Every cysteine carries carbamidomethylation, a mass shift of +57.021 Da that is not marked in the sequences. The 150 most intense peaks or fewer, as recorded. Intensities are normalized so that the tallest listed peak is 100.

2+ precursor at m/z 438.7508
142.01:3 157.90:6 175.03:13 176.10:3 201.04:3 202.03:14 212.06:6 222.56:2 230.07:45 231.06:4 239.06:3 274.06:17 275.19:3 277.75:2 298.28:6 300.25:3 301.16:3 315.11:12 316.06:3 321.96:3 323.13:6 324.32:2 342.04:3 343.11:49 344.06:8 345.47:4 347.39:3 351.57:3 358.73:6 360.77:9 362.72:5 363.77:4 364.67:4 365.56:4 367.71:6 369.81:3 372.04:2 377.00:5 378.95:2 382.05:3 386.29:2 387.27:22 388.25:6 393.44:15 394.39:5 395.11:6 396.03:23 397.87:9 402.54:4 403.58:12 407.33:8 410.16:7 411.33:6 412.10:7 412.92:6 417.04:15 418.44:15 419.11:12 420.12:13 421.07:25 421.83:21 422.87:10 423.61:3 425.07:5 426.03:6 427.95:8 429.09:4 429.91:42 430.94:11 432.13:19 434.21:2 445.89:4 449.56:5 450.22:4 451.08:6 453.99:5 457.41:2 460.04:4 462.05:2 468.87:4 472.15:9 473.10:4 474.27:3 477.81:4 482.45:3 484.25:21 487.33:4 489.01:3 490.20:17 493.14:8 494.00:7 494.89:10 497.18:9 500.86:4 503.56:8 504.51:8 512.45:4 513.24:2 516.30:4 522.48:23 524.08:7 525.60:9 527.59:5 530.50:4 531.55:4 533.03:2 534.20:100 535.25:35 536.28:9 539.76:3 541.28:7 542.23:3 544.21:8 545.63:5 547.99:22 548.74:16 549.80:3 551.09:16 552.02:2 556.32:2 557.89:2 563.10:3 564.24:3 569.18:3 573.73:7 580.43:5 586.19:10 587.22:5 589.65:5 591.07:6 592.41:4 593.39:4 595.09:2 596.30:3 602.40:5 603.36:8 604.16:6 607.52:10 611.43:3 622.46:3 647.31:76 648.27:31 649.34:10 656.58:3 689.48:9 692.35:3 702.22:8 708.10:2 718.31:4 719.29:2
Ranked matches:
- LDFNLVR, probability 0.45
- GTAYPLVR, probability 0.10
- other, probability 0.45
Neutral mass: 875.487 Da
Assignments, taking the likeliest candidate:
m/z 175.03: y1
m/z 274.06: y2
m/z 387.27: y3
m/z 648.27: y5
m/z 490.20: b4
m/z 484.25: y4-NH3
m/z 472.15: b4-H2O
m/z 586.19: b5-NH3
m/z 201.04: a2
m/z 429.91: prec-H2O++
m/z 388.25: y3 iso1
m/z 649.34: y5 iso1

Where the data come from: Enzyme: trypsin. How were the ions fragmented? By CID. Fragment m/z values are accurate only to about 0.5.